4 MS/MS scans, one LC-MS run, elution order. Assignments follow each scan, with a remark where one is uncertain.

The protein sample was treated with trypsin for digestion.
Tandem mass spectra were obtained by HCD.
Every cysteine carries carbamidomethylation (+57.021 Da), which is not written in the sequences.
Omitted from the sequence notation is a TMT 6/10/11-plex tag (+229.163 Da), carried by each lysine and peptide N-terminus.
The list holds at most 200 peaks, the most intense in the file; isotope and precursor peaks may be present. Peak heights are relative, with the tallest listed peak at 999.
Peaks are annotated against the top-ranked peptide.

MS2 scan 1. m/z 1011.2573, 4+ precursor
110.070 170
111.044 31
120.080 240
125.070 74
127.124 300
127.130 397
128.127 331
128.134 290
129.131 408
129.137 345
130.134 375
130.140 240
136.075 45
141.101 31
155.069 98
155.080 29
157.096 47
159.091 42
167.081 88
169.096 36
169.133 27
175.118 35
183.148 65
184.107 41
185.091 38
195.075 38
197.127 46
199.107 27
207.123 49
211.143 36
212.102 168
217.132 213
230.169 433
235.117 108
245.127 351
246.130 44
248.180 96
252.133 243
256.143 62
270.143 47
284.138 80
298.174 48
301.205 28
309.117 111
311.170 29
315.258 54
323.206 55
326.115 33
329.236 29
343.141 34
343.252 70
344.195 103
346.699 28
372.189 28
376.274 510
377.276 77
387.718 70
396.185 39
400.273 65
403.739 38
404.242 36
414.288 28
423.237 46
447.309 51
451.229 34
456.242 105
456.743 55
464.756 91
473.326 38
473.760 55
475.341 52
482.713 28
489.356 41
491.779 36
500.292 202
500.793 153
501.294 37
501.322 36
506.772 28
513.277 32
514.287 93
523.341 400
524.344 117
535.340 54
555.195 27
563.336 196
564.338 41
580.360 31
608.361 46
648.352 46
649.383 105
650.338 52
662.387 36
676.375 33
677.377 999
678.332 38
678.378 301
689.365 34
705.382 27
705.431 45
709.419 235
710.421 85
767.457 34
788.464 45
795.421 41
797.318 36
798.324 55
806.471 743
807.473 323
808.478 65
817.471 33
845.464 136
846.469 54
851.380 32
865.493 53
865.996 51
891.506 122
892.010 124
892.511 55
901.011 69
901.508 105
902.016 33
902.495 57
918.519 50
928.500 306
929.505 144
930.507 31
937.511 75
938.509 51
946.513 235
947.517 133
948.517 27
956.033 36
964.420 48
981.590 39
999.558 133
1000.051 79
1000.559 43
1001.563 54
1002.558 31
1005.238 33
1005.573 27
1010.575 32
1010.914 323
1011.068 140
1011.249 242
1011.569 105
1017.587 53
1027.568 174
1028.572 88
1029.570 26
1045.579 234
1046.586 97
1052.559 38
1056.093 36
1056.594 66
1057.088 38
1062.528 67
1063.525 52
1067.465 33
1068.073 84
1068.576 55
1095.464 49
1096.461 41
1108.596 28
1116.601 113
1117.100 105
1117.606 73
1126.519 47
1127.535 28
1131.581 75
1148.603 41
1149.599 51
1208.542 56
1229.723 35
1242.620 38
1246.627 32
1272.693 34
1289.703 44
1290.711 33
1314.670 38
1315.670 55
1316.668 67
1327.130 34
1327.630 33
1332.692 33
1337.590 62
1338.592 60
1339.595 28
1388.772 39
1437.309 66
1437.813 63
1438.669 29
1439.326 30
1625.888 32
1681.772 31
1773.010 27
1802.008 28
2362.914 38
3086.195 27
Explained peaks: 376.274 y1, 489.356 y2, 788.464 y5, 500.292 y8++, 662.387 y11++, 891.506 y15++, 956.033 y16++, 999.558 y17++, 1068.073 y18++, 1116.601 y19++, 1131.581 y29+++, 301.205 b1, 414.288 b2, 501.322 b3, 648.352 b4, 795.421 b5, 1126.519 b8, 491.779 y8-NH3++, 1062.528 b8-CH4SO, 1681.772 b29-H2O++, 473.326 a3, 110.070 imm(H), 120.080 imm(F), 230.169 whole tag, 127.124 reporter ion, 127.130 reporter ion, 128.127 reporter ion, 128.134 reporter ion, 129.131 reporter ion, 129.137 reporter ion, 130.134 reporter ion, 130.140 reporter ion, 377.276 y1 isotope, 500.793 y8++ isotope, 501.294 y8++ 2nd isotope, 892.010 y15++ isotope, 892.511 y15++ 2nd isotope, 1000.051 y17++ isotope, 1000.559 y17++ 2nd isotope, 1063.525 b8-CH4SO isotope, 1068.576 y18++ isotope, 1117.100 y19++ isotope, 1117.606 y19++ 2nd isotope
Likeliest peptide: ALSM(+15.99)FSEDFGSFMLPHSEPLTFPARPGGQGNIK with an M+2 precursor [fairly confident]
Bond coverage: 16 of 32
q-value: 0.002
Order not fixed by the main ion series: S6-D8, F9-L14, P19-F22, P23-R25, P26-G28, Q29-N31

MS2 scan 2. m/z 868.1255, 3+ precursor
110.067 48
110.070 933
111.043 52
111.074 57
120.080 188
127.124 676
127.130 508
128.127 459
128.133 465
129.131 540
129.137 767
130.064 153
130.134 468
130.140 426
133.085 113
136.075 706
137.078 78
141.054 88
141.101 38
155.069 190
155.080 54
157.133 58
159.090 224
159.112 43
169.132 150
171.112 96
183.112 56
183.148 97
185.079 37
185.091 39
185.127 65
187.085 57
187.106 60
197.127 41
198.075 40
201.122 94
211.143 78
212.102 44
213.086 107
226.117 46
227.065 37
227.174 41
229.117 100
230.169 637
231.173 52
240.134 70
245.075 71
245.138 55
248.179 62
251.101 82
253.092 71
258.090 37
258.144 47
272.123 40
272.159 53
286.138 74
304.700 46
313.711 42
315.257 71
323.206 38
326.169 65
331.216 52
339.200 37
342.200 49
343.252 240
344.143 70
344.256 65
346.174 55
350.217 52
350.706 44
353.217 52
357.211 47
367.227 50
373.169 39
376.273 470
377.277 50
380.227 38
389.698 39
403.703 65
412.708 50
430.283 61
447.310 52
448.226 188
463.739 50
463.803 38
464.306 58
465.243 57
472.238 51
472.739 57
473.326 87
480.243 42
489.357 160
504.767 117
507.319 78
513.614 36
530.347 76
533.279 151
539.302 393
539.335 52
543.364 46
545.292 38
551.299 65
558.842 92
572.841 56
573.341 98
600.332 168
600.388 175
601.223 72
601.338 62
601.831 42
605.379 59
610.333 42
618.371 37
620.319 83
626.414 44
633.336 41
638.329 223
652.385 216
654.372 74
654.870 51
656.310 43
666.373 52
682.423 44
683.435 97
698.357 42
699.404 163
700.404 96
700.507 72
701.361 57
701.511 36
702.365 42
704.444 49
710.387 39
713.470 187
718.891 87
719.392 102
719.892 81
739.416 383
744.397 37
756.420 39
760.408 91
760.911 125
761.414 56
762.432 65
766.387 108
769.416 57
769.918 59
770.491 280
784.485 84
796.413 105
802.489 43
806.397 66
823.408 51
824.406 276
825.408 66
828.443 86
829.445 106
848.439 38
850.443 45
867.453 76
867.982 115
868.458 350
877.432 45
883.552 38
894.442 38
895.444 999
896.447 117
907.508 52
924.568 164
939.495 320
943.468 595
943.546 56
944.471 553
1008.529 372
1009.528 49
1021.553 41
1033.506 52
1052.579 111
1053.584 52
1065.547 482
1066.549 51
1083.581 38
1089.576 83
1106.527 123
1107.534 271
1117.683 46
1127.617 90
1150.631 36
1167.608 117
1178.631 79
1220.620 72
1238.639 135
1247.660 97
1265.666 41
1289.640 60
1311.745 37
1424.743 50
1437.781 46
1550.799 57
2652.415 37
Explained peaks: 376.273 y1, 539.302 y2, 652.385 y3, 739.416 y4, 939.495 y6, 1052.579 y7, 1167.608 y8, 1238.639 y9, 1424.743 y11, 769.416 y12++, 551.299 b3, 638.329 b4, 824.406 b5, 895.444 b6, 1008.529 b7, 1065.547 b8, 1178.631 b9, 1265.666 b10, 1550.799 b13, 850.443 y5-H2O, 1220.620 y9-H2O, 760.408 y12-H2O++, 620.319 b4-H2O, 806.397 b5-H2O, 877.432 b6-H2O, 1247.660 b10-H2O, 610.333 a4, 796.413 a5, 867.453 a6, 1150.631 a9, 157.133 int. AI-CO, 159.112 int. SV-CO, 171.112 int. IG, 183.112 int. LS-H2O, 185.127 int. AI, 187.106 int. SV, 201.122 int. LS, 229.117 int. DL, 240.134 int. GLS-H2O, 258.144 int. GLS, 286.138 int. VAD, 357.211 int. GLSV, 373.169 int. SVAD, 136.075 imm(Y), 159.090 imm(W), 230.169 whole tag, 127.124 reporter ion, 127.130 reporter ion, 128.127 reporter ion, 128.133 reporter ion, 129.131 reporter ion, 129.137 reporter ion, 130.134 reporter ion, 130.140 reporter ion, 137.078 imm(Y) isotope, 231.173 whole tag isotope, 377.277 y1 isotope, 760.911 y12-H2O++ isotope, 761.414 y12-H2O++ 2nd isotope, 769.918 y12++ isotope, 825.408 b5 isotope, 896.447 b6 isotope, 1009.528 b7 isotope, 1053.584 y7 isotope, 1066.549 b8 isotope
Likeliest peptide: GYTSWAIGLSVADLAESIM(+31.99)K [fairly confident]
Bond coverage: 16 of 19
Order not fixed by the main ion series: G1-T3, A15-E16

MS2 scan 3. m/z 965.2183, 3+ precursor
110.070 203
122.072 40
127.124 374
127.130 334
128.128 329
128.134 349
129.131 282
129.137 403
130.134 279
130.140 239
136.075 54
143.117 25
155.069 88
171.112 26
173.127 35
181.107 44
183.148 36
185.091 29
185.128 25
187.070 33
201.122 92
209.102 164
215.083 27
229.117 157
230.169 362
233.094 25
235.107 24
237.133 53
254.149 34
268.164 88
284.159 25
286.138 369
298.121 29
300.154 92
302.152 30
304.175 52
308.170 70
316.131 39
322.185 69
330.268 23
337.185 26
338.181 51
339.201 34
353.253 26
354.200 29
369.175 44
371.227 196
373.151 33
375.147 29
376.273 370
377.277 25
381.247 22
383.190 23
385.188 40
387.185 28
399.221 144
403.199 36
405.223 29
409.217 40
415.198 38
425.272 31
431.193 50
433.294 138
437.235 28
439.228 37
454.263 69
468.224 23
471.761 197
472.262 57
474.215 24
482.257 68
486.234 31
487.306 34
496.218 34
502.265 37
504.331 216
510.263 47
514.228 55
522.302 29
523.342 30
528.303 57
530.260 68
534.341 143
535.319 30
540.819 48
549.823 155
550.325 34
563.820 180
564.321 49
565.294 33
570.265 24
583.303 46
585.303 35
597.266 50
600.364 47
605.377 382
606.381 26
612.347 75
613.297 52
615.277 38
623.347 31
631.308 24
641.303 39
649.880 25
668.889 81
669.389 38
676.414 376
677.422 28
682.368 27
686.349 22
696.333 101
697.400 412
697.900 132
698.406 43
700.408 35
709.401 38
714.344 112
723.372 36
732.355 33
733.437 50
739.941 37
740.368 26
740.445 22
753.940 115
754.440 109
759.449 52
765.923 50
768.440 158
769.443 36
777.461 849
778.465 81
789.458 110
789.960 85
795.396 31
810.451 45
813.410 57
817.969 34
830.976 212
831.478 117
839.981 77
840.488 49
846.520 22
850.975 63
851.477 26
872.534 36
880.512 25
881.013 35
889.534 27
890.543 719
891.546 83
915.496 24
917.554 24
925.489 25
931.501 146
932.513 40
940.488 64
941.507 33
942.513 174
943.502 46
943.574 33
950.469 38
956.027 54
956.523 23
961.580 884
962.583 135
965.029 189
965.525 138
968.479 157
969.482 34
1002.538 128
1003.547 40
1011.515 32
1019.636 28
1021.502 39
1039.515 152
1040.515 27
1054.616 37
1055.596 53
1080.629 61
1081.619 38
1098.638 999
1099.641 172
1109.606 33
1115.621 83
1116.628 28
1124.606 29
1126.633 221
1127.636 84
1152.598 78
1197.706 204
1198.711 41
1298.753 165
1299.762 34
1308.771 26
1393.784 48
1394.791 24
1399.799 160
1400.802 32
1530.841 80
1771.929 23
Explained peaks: 376.273 y1, 433.294 y2, 534.341 y3, 697.400 y4, 768.440 y5, 931.501 y6, 1002.538 y7, 1115.621 y8, 600.364 b3, 942.513 b6, 471.761 b6++, 1055.596 b7, 528.303 b7++, 1126.633 b8, 563.820 b8++, 612.347 b9++, 668.889 b10++, 1393.784 b11, 753.940 b12++, 789.458 b13++, 839.981 b14++, 925.489 b6-NH3, 1109.606 b8-NH3, 830.976 b14-H2O++, 880.512 b15-H2O++, 1098.638 a8, 268.164 int. PLG, 300.154 int. DIA, 339.201 int. APLG, 381.247 int. PLGL, 136.075 imm(Y), 230.169 whole tag, 127.124 reporter ion, 127.130 reporter ion, 128.128 reporter ion, 128.134 reporter ion, 129.131 reporter ion, 129.137 reporter ion, 130.134 reporter ion, 130.140 reporter ion, 377.277 y1 isotope, 472.262 b6++ isotope, 564.321 b8++ isotope, 669.389 b10++ isotope, 698.406 y4 isotope, 754.440 b12++ isotope, 769.443 y5 isotope, 789.960 b13++ isotope, 831.478 b14-H2O++ isotope, 840.488 b14++ isotope, 881.013 b15-H2O++ isotope, 932.513 y6 isotope, 1003.547 y7 isotope, 1099.641 a8 isotope, 1116.628 y8 isotope, 1127.636 b8 isotope, 1394.791 b11 isotope
Likeliest peptide: RVDLNDIAPLGLATVIAYAYTGK with an M+1 precursor [confident]
Bond coverage: 18 of 22
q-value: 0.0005
Order not fixed by the main ion series: R1-D3, L4-D6

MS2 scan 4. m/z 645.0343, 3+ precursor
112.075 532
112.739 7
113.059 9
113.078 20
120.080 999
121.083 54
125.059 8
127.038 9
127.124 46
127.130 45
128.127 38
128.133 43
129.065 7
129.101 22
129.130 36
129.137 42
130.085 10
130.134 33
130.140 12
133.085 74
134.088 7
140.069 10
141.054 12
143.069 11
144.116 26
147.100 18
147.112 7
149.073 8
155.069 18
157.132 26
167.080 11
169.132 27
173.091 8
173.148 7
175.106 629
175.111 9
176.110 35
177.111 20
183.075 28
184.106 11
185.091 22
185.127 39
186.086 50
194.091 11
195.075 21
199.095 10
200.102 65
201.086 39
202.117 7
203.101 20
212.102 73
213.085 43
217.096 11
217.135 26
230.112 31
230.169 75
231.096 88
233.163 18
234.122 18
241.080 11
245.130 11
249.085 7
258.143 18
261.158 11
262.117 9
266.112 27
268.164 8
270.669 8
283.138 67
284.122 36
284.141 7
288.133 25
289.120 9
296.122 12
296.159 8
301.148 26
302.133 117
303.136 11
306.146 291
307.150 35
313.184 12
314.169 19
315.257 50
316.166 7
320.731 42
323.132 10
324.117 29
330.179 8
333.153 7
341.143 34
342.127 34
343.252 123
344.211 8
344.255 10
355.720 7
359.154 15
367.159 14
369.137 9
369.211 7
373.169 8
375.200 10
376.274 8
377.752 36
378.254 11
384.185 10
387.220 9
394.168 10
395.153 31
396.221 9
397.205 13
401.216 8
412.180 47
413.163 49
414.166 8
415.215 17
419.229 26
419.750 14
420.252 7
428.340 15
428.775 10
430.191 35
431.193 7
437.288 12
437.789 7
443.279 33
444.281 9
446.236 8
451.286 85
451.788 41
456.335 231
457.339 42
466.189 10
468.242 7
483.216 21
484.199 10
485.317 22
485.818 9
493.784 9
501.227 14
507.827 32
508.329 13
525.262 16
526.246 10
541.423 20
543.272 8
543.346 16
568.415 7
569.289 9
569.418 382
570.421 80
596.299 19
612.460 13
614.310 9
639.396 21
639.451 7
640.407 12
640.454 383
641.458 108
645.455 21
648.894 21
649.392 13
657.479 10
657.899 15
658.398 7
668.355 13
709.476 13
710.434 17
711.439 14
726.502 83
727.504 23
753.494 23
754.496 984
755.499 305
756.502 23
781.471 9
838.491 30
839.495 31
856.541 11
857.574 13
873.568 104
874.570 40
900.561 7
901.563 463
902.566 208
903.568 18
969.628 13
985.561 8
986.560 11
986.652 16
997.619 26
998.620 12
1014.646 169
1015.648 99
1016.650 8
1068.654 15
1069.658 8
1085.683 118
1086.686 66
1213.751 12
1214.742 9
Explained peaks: 343.252 b1, 456.335 b2, 569.418 b3, 640.454 b4, 754.496 b5, 901.563 b6, 1014.646 b7, 1085.683 b8, 1213.751 b9, 997.619 b7-NH3, 1068.654 b8-NH3, 315.257 a1, 428.340 a2, 541.423 a3, 612.460 a4, 726.502 a5, 873.568 a6, 986.652 a7, 157.132 int. LA-CO, 173.091 int. EA-CO, 183.075 int. EA-H2O, 185.127 int. LA, 186.086 int. AN, 200.102 int. AQ, 201.086 int. EA, 202.117 int. QT-CO, 203.101 int. TE-CO, 212.102 int. QT-H2O, 213.085 int. TE-H2O, 217.135 int. LM-CO, 230.112 int. QT, 231.096 int. TE, 233.163 int. FL-CO, 234.122 int. NF-CO, 245.130 int. LM, 261.158 int. FL, 262.117 int. NF, 283.138 int. AQT-H2O, 284.122 int. TEA-H2O, 296.159 int. EAL-H2O, 301.148 int. AQT, 302.133 int. TEA, 313.184 int. LAQ, 314.169 int. EAL, 316.166 int. ALM, 333.153 int. ANF, 341.143 int. QTE-H2O, 359.154 int. QTE, 375.200 int. NFL, 415.215 int. TEAL, 430.191 int. AQTE, 446.236 int. LANF, 120.080 imm(F), 230.169 whole tag, 127.124 reporter ion, 127.130 reporter ion, 128.127 reporter ion, 128.133 reporter ion, 129.130 reporter ion, 129.137 reporter ion, 130.134 reporter ion, 130.140 reporter ion, 121.083 imm(F) isotope, 284.141 int. AQT-H2O isotope, 303.136 int. TEA isotope, 344.255 b1 isotope, 431.193 int. AQTE isotope, 457.339 b2 isotope, 570.421 b3 isotope, 641.458 b4 isotope, 727.504 a5 isotope, 755.499 b5 isotope, 756.502 b5 2nd isotope, 874.570 a6 isotope, 902.566 b6 isotope, 903.568 b6 2nd isotope, 998.620 b7-NH3 isotope, 1015.648 b7 isotope, 1016.650 b7 2nd isotope, 1069.658 b8-NH3 isotope, 1086.686 b8 isotope
Likeliest peptide: ILLANFLAQTEALMR [tentative]